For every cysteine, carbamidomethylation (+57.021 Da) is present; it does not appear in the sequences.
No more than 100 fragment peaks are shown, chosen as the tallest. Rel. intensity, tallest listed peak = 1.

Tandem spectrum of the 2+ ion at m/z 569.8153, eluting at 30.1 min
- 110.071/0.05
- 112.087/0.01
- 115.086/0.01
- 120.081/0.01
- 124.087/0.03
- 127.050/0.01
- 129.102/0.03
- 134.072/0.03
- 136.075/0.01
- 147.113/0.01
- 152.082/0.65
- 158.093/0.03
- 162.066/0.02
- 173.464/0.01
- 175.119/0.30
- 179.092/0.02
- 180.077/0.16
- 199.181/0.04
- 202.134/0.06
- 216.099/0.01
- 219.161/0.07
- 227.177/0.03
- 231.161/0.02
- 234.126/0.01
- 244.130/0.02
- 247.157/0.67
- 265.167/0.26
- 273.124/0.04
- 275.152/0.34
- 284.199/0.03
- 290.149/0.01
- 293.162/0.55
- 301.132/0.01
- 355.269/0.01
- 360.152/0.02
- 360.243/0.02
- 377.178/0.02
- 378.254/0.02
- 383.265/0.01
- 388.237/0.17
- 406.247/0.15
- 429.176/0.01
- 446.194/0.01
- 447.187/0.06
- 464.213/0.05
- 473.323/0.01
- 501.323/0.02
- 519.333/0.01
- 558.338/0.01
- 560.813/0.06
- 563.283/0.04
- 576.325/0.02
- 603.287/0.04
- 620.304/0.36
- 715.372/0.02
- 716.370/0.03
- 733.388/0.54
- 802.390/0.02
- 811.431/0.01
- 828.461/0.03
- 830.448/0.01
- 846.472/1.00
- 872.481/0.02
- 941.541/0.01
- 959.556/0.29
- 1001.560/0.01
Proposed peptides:
1. (+42.01)-HLIIGVSSDR (fairly high, 90%)
PTMs: acetylation on the N-terminus
Chemical formula: C49H83N15O16
Monoisotopic mass: 1137.6142 Da
Share of listed intensity explained: 81%
Bond coverage: 9 of 9
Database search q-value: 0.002
From protein: ATP synthase F(1) complex subunit gamma, mitochondrial (Atp5f1c, Q91VR2)
Position in protein: 91-100
Residues whose order the peaks leave open: none
Peak identities:
846.472 y8
152.082 a1
293.162 b2
733.388 y7
620.304 y6
275.152 b2-H2O
175.119 y1
959.556 y9
265.167 a2
388.237 b3-H2O
180.077 b1
406.247 b3
560.813 prec-H2O++
447.187 y4-NH3
464.213 y4
110.071 immonium H
199.181 int. LI-CO
563.283 y5
273.124 y2-NH3
828.461 y8-H2O
227.177 int. LI
158.093 y1-NH3
284.199 int. IIG
715.372 y7-H2O
378.254 a3
360.152 y3-NH3
244.130 int. GVS
501.323 b4-H2O
377.178 y3
112.087 immonium R-NH3
519.333 b4
383.265 int. IIGV
941.541 y9-H2O
290.149 y2
558.338 b5-H2O

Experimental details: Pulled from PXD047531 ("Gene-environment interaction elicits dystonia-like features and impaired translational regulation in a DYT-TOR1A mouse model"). The sample material stems from Mus musculus. The sample: material: cerebral cortex; treatment: naive (no nerve injury); fraction: 5. The protease used was trypsin. Fragment spectra were generated by HCD and measured on Orbitrap Fusion.